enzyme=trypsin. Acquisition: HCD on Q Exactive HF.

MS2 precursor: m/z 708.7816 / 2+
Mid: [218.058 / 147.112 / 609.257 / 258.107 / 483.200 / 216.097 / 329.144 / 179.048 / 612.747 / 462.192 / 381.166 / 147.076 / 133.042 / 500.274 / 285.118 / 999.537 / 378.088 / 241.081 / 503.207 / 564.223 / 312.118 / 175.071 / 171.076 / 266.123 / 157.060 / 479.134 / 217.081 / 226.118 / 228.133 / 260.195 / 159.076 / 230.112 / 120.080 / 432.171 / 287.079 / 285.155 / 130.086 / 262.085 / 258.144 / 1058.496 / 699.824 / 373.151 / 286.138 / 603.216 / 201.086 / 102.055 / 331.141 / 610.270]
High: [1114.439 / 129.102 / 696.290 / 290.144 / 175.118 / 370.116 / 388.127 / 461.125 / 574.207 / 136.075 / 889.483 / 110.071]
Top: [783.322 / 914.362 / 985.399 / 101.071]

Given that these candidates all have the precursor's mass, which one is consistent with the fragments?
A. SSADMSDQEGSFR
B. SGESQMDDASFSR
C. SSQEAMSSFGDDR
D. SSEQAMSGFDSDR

The answer is C, SSQEAMSSFGDDR. b and y ion matches: 2 for A, 1 for B, 12 for C and 9 for D.

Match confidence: 90%
Peaks accounted for: 783.322 is y7, 914.362 is y8, 985.399 is y9, 101.071 is immonium Q, 1114.439 is y10, 696.290 is y6, 290.144 is y2, 175.118 is y1, 609.257 is y5, 258.107 is QE internal, 216.097 is SQ internal, 329.144 is QEA internal, 612.747 is y11-H2O 2+, 462.192 is y4, 147.076 is a2, 285.118 is b3-H2O, 503.207 is b5, 175.071 is b2, 157.060 is b2-H2O, 230.112 is QE-CO internal, 120.080 is immonium F, 432.171 is b4, 201.086 is EA internal, 102.055 is immonium E